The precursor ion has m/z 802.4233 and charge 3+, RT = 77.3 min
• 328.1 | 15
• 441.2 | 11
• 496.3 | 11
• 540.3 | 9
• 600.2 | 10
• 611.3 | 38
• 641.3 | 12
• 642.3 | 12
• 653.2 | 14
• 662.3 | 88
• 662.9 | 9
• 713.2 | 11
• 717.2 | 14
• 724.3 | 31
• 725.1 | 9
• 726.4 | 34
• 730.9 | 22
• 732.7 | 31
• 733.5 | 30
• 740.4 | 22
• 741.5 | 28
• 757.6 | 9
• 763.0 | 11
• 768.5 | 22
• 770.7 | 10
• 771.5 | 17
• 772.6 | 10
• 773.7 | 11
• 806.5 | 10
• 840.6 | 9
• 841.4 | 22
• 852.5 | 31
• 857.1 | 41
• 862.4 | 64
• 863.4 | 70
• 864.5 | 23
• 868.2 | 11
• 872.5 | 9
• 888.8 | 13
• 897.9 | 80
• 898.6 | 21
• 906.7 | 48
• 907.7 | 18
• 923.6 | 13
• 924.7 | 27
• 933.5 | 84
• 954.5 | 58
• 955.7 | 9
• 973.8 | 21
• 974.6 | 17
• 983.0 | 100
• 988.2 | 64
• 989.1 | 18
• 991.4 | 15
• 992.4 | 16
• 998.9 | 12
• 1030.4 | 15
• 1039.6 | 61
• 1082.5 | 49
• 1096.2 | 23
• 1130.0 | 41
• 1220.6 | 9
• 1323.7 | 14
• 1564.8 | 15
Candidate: DVIIVADDLKPSDTAQLN[Deamidated]SYVK (0.90)
Elemental formula: C106H173N25O38
Precursor mass error: +4.5 ppm
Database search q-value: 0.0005
Source protein: Phosphoenolpyruvate-protein phosphotransferase (ptsI, Q600I5)
Organism: Mesomycoplasma hyopneumoniae
Precursor neutral mass: 2404.248 Da
Order not fixed by the main ion series: D1-V2, A6-D7, P11-A15, L17-N18, Y20-V21
Marked peaks: 496.3 y4, 724.3 y6, 852.5 y7, 1323.7 y12, 662.3 y12^2+, 1564.8 y14, 840.6 y15^2+, 933.5 y17^2+, 983.0 y18^2+, 1039.6 y19^2+, 1096.2 y20^2+, 328.1 b3, 441.2 b4, 540.3 b5, 841.4 b8, 954.5 b9, 1082.5 b10, 998.9 b19^2+, 1130.0 b21^2+, 768.5 b15-18^2+, 611.3 y5 or b6, 726.4 b7 or y13^2+, 897.9 y16^2+ or b17^2+, 725.1 y6 isotope

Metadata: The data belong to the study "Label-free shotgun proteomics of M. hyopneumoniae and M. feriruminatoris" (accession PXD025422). Species listed for the study: Mesomycoplasma hyopneumoniae 232 and Mycoplasma feriruminatoris. The sample: strain: 232; material: cells; medium: Hayflick medium without glucose with 0.5% sodium pyruvate; time: 48 h growth. Cleavage enzyme: trypsin. Instrument used: LTQ Orbitrap Velos. Fragmentation used: CID. Fragments were measured at unit resolution, so match them within 0.5 m/z.